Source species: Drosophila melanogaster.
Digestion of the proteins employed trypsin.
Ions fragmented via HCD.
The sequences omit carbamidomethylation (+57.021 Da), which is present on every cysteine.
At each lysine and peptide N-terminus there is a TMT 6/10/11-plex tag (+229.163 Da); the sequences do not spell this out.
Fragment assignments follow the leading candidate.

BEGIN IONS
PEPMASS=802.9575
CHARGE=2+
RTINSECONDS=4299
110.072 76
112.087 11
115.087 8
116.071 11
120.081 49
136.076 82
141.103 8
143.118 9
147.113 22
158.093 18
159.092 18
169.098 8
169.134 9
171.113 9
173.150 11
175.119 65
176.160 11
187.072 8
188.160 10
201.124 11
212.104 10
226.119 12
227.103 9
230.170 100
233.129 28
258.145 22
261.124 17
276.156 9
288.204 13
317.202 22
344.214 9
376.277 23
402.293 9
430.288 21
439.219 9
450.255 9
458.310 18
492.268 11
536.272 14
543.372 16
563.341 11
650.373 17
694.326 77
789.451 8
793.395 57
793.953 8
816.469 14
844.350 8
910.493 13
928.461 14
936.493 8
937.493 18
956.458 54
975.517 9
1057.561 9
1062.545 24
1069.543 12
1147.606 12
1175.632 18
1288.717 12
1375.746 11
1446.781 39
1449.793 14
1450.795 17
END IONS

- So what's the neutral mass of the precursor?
  1603.900 Da [(m/z − 1.00728) × 2].

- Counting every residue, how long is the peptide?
  The peptide has 13 residues.

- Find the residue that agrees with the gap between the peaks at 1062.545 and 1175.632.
  The interval measures 113.087 and matches leucine or isoleucine (L/I), residue mass 113.084.

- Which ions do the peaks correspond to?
  m/z 175.119: y1 +R
m/z 288.204: y2 +L
m/z 458.310: y4 +LG
m/z 789.451: y7 +TTE
m/z 975.517: y9 +GE
m/z 1062.545: y10 +S
m/z 1175.632: y11 +L
m/z 1288.717: y12 +L
m/z 317.202: b1 +S
m/z 430.288: b2 +L
m/z 543.372: b3 +L
m/z 816.469: b6 +SGE
m/z 1147.606: b9 +TTE
m/z 158.093: y1-NH3
m/z 402.293: a2
m/z 793.953: p-H2O++
m/z 258.145: internal LSG
m/z 112.087: imm. R-NH3
m/z 230.170: intact tag

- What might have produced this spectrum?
  SLLSGETTELGLR
Estimated probability: 0.99

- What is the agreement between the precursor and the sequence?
  The deviation from the calculated m/z of 802.9565 is +1.3 ppm.

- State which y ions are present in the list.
  y1, y2, y4, y7, y9, y10, y11 and y12.